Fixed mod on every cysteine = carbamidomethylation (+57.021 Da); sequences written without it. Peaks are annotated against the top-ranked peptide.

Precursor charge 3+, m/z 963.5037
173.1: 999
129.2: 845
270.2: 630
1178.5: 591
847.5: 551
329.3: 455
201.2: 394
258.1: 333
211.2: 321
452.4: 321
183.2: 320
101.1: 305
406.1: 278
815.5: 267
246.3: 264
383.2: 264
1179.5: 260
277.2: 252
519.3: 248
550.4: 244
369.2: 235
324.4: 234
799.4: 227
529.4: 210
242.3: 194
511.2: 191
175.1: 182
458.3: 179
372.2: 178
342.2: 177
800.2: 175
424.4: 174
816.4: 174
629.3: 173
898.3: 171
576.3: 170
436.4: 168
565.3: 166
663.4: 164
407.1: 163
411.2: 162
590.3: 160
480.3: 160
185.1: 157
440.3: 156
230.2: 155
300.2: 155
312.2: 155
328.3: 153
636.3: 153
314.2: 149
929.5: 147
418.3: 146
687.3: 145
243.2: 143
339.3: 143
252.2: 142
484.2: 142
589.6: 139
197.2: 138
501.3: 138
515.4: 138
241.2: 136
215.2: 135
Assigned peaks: y4 (436.4); y5 (550.4); y6 (663.4); y10 (1178.5); y14++ (815.5); b2 (201.2); b2++ (101.1); b3 (329.3); b4 (458.3); b5 (529.4); y1-H2O (129.2); y2-H2O (230.2); b2-H2O (183.2); b4-H2O (440.3); a2 (173.1); a5 (501.3); y10 isotope (1179.5)
Sequence: SLQEAVM[+15.9949]EEIIKPILPSEW[+15.9949]LNTSTK [35%]

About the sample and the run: Sample details: organism: Salmonella enterica serovar Typhimurium; material: cells; medium: M9CA medium with glucose. Proteolytic enzyme: trypsin. Instrument | Orbitrap Fusion Lumos. The fragment scans are low resolution (about ±0.5 m/z).